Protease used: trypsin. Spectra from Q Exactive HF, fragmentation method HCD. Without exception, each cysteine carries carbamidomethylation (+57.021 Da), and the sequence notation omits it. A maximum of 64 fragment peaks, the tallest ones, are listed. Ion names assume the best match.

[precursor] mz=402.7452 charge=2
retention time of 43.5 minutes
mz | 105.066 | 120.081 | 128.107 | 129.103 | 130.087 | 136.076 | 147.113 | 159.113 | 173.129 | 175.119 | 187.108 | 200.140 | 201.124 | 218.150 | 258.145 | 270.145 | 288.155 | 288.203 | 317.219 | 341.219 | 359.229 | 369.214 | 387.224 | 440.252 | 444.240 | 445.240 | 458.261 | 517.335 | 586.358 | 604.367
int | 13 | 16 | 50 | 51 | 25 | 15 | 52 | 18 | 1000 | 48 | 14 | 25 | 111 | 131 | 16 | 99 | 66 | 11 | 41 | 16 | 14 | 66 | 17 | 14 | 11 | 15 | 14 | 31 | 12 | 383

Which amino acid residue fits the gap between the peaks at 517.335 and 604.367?
The difference is 87.032, which corresponds to serine (S), residue mass 87.032.

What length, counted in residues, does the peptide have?
Its length is 8 residues.

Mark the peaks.
147.113 = y1, 218.150 = y2, 317.219 = y3, 517.335 = y5, 604.367 = y6, 359.229 = y7²⁺, 201.124 = b2, 288.155 = b3, 129.103 = y1-H2O, 130.087 = y1-NH3, 200.140 = y2-H2O, 387.224 = y4-NH3, 586.358 = y6-H2O, 270.145 = b3-H2O, 173.129 = a2, 159.113 = int SV-CO, 187.108 = int SV, 258.145 = int SVA

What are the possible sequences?
SISLSVAK (confidence 0.99)